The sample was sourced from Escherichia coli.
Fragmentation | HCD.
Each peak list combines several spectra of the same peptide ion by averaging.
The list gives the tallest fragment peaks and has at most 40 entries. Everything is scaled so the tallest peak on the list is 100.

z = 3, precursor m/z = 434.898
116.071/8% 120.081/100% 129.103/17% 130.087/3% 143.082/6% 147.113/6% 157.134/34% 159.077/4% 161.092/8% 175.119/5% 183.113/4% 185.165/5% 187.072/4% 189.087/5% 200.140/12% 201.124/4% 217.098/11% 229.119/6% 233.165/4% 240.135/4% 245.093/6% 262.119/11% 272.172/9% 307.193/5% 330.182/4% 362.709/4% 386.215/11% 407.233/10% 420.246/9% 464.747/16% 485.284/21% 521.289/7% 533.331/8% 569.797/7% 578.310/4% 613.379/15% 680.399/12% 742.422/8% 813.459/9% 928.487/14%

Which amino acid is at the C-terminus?
Arginine (R)

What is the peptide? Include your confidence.
FNIDAEKVNPR
Certainty: 0.99

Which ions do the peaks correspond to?
120.081	imm. F
159.077	internal DA-CO
175.119	y1
187.072	internal DA
201.124	internal ID-CO
229.119	internal ID
245.093	b2-NH3
262.119	b2
272.172	y2
307.193	y5^2
362.709	y6-H2O^2
386.215	y3
407.233	y7^2
464.747	y8^2
485.284	y4
521.289	y9^2
569.797	y10-NH3^2
578.310	y10^2
613.379	y5
742.422	y6
813.459	y7
928.487	y8

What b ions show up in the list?
b2.

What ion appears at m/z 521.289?
m/z 521.289 represents y9^2, namely the last 9 residues (IDAEKVNPR), charge 2+.